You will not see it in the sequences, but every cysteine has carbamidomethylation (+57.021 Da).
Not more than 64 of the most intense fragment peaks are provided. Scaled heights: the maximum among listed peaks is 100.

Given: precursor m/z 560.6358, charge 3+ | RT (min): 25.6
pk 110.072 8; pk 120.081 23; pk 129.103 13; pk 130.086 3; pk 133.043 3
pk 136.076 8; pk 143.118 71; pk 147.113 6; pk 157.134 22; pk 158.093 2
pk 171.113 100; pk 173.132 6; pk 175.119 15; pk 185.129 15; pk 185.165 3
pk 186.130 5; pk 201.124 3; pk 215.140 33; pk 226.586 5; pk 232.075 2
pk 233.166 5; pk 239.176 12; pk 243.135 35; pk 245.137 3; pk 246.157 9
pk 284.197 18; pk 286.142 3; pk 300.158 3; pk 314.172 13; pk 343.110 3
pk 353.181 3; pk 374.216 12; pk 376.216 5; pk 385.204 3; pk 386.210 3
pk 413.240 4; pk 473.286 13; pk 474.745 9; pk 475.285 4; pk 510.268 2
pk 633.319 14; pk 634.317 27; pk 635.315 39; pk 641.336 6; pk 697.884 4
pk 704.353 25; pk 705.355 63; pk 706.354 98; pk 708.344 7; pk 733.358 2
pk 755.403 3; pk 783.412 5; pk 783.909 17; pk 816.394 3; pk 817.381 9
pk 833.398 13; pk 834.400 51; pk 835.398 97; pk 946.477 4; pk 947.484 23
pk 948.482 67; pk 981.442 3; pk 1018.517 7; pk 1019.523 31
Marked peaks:
120.081 → imm(F)
129.103 → y(1)-H2O+
130.086 → y(1)-NH3+
136.076 → imm(Y)
143.118 → a(2)+
147.113 → y(1)+
171.113 → b(2)+
286.142 → b(3)+
633.319 → b(6)+
641.336 → y(10)++
697.884 → y(11)++
755.403 → y(12)++
783.909 → y(13)++
Peptide call: IGN[Deamidated]LSFQNYRPNKK - 0.55; else other - 0.45
Neutral mass: 1678.886 Da

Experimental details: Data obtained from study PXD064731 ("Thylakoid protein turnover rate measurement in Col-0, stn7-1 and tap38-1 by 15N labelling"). The sample material stems from Arabidopsis thaliana. Proteins were subjected to digestion with trypsin. The peptide ions were fragmented by HCD; the mass spectrometer was Orbitrap Exploris 240.